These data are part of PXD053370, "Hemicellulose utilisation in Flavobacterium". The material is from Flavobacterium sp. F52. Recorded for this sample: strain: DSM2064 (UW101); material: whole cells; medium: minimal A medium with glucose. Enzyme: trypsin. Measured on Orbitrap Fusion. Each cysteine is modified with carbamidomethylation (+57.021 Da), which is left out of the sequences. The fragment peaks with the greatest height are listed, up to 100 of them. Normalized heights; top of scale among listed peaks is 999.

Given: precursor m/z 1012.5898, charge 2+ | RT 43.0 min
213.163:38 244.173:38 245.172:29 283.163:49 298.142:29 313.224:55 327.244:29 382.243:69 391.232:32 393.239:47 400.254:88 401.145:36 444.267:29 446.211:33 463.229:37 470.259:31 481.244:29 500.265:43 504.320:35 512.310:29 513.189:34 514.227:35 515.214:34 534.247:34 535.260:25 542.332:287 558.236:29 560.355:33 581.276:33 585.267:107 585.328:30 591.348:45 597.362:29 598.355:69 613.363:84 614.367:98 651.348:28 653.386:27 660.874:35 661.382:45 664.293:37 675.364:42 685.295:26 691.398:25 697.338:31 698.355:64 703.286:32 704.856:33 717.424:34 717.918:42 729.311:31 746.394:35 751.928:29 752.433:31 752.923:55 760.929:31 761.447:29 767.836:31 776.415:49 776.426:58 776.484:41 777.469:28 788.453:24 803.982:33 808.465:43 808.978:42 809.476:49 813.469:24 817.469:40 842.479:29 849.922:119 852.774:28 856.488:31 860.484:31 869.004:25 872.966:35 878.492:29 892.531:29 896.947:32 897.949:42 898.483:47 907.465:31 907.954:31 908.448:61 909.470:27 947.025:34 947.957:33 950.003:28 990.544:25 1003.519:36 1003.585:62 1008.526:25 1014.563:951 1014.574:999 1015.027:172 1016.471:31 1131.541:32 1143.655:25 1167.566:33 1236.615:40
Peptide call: KLASPTPEIAIQALSIFPK
Assignment confidence: high
PTMs: none
Explained intensity: 14%
Cleavages seen: 7 of 18
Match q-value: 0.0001
Ions assigned:
  391.232 y3 +FPK
  504.320 y4 +I
  591.348 y5 +S
  856.488 y16(2+)
  313.224 b3 +KLA
  400.254 b4 +S
  598.355 b6 +PT
  660.874 b13(2+)
  717.424 b14(2+) +L
  760.929 b15(2+) +S
  817.469 b16(2+) +I
  382.243 b4-18
  990.544 b10-18
  751.928 b15-18(2+)
  752.433 b15-17(2+)
  808.465 b16-18(2+)
  808.978 b16-17(2+)
  1003.585 parent-18(2+)
  661.382 b13(2+) M+1
  809.476 b16-17(2+) M+1
Probably mixed in: IVIFSDLAEQMYAPNAIK, charge 2, m/z 1012.03; its peaks: y5 542.332, y6 613.363, y7 776.426, b7 788.453, y8 907.465